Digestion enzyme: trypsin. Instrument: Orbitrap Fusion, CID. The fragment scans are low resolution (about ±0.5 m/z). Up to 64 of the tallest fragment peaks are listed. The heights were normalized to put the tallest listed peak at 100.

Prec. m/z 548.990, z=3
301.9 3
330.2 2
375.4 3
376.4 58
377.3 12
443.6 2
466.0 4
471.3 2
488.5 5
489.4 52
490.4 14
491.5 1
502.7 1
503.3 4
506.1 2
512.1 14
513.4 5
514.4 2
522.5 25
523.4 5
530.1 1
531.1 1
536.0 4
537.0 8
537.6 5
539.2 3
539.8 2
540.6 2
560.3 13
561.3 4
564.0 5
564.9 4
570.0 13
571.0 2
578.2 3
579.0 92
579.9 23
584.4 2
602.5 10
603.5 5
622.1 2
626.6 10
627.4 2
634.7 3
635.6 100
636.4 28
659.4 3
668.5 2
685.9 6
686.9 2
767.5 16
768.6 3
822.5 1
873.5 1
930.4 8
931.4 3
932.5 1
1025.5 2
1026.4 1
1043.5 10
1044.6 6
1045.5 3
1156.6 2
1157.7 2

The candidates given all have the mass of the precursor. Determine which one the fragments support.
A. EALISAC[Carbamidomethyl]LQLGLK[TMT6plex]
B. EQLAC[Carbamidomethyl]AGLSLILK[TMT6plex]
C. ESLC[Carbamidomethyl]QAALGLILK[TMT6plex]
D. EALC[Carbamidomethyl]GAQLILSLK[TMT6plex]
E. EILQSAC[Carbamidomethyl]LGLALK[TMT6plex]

Choice C, ESLC[Carbamidomethyl]QAALGLILK[TMT6plex].

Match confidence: high
Fragment matches: 376.4 (y1) | 489.4 (y2) | 602.5 (y3) | 301.9 (y3++) | 330.2 (b3) | 873.5 (b8) | 930.4 (b9) | 466.0 (b9++) | 1043.5 (b10) | 522.5 (b10++) | 1156.6 (b11) | 635.6 (b12++) | 513.4 (b10-H2O++) | 626.6 (b12-H2O++) | 570.0 (b11-H2O++ or y9-NH3++) | 377.3 (y1 M+1) | 490.4 (y2 M+1) | 603.5 (y3 M+1) | 931.4 (b9 M+1) | 1044.6 (b10 M+1) | 1157.7 (b11 M+1)